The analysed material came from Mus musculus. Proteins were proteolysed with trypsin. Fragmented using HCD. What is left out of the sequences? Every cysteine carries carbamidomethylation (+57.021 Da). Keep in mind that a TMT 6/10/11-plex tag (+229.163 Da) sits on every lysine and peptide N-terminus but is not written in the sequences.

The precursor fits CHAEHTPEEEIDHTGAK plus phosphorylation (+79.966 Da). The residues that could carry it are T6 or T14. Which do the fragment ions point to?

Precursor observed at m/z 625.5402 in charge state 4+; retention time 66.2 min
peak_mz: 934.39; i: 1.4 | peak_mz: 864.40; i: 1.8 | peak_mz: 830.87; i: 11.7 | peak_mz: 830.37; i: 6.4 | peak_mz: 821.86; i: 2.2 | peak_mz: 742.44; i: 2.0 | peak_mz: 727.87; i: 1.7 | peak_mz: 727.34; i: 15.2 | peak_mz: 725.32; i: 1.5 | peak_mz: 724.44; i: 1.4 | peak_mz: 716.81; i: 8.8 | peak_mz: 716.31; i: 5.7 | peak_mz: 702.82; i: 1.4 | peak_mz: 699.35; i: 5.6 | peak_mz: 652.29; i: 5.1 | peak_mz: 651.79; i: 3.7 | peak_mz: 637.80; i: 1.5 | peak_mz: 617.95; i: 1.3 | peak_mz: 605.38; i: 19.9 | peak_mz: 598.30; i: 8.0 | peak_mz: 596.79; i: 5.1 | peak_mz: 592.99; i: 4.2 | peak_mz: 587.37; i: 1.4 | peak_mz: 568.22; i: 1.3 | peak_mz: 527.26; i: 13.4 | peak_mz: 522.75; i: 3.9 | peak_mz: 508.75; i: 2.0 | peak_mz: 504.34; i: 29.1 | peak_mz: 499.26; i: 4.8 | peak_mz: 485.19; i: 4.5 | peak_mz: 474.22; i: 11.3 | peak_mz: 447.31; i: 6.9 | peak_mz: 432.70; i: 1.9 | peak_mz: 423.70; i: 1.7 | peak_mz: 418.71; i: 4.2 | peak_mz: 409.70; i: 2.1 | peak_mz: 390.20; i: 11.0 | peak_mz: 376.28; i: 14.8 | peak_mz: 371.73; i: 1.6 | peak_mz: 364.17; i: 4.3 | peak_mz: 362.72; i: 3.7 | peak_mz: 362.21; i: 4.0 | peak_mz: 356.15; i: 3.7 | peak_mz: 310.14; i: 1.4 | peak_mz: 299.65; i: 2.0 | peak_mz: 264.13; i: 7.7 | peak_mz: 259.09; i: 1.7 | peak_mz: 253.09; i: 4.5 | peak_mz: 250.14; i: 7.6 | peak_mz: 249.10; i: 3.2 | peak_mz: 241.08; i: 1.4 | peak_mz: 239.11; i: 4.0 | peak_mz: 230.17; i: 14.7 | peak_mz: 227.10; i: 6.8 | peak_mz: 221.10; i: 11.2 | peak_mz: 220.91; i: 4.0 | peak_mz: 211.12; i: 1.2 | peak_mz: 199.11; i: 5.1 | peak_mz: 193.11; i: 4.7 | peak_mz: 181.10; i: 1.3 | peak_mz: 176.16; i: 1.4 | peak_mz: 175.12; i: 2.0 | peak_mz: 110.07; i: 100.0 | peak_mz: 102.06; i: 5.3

The ions y4 at 605.38, y11 2+ at 727.87 and y5 at 742.44 fit T6 and not T14. The site is T6, that is, CHAEHT[Phospho]PEEEIDHTGAK.

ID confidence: confident
Peak assignments: 376.28 y1; 447.31 y2; 504.34 y3; 605.38 y4; 742.44 y5; 371.73 y5 2+; 727.87 y11 2+; 390.20 b1; 527.26 b2; 264.13 b2 2+; 598.30 b3; 299.65 b3 2+; 727.34 b4; 364.17 b4 2+; 864.40 b5; 432.70 b5 2+; 587.37 y4-H2O; 724.44 y5-H2O; 362.72 y5-H2O 2+; 423.70 b5-H2O 2+; 474.22 b6-H3PO4 2+; 522.75 b7-H3PO4 2+; 651.79 b9-H3PO4 2+; 716.31 b10-H3PO4 2+; 830.37 b12-H3PO4 2+; 362.21 a1; 499.26 a2; 699.35 a4; 199.11 int(PE-CO); 211.12 int(HT-CO); 221.10 int(HT-H2O); 227.10 int(PE); 239.11 int(HT); 241.08 int(EE-H2O); 253.09 int(DH); 259.09 int(EE); 356.15 int(PEE); 485.19 int(PEEE); 102.06 immonium E; 110.07 immonium H; 230.17 cleaved tag; 652.29 b9-H3PO4 2+ isotope; 716.81 b10-H3PO4 2+ isotope; 830.87 b12-H3PO4 2+ isotope